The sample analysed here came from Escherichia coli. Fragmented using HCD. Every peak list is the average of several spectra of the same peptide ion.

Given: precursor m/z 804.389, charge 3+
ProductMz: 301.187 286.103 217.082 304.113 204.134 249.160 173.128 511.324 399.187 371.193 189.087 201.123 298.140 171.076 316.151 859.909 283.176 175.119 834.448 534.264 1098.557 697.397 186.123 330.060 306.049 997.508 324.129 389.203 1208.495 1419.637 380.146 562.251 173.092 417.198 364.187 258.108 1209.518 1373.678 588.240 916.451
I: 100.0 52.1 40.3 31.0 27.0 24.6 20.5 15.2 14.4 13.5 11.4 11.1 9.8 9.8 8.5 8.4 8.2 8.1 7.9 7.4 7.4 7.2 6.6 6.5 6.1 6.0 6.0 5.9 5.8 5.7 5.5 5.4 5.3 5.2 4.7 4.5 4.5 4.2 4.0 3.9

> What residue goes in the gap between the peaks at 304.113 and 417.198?
Observed 113.085, residue mass 113.084, matched to leucine or isoleucine (L/I).

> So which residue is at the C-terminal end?
Lysine, K.

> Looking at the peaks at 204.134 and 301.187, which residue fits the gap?
The gap comes to 97.053. The residue that fits is proline (P), residue mass 97.053.

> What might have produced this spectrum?
TDSIYIGNSSFQTYHGEPLPGK
Estimated confidence: near certain, 99%

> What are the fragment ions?
SI-CO internal 173.128, y2-H2O+ 186.123, a2+ 189.087, SI internal 201.123, y2+ 204.134, b2+ 217.082, y3-H2O+ 283.176, b3-H2O+ 286.103, DSI-H2O internal 298.140, y3+ 301.187, b3+ 304.113, DSI internal 316.151, HGE internal 324.129, SIY internal 364.187, a4+ 389.203, b4-H2O+ 399.187, b4+ 417.198, y5+ 511.324, b5-H2O+ 562.251, y8+ 834.448, y16++ 859.909, y17++ 916.451, y9+ 997.508, y10+ 1098.557, y12+ 1373.678

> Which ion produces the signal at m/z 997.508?
The signal at m/z 997.508 is annotated y9+: the last 9 residues (YHGEPLPGK), charge 1+.

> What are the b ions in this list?
b2, b3 and b4.

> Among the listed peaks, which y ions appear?
y2, y3, y5, y8, y9, y10, y12, y16 and y17.